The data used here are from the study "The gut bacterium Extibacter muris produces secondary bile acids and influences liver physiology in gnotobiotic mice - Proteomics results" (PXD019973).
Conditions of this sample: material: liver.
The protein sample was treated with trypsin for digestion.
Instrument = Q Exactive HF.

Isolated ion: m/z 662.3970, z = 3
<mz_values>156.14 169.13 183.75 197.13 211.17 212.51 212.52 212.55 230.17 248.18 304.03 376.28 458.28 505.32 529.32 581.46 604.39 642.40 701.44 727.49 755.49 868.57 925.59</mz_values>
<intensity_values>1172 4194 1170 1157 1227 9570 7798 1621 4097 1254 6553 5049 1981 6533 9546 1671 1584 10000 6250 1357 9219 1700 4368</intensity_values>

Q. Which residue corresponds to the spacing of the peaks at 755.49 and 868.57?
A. Delta = 113.08; match: leucine or isoleucine (L/I) (residue mass 113.08).

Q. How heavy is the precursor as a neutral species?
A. The m/z less the proton mass (1.00728), all multiplied by 3, is 1984.169 Da.

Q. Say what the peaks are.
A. b4 (642.40), b3 (529.32), b5 (755.49), y2 (505.32), y4 (701.44), y1 (376.28), b7 (925.59), int. PV-CO (169.13), cleaved tag (230.17), b2 (458.28), b6 (868.57), y3 (604.39), a5 (727.49), int. PV (197.13)

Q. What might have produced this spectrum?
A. {"[+229.1629]-DLAILLGMLDPVEK[+229.1629]": 0.99}

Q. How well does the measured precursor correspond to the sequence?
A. The theoretical m/z is 662.3968, which gives an error of +0.4 ppm.

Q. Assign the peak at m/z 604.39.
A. At m/z 604.39 the ion is y3, which denotes the last 3 residues (VEK), charge 1+.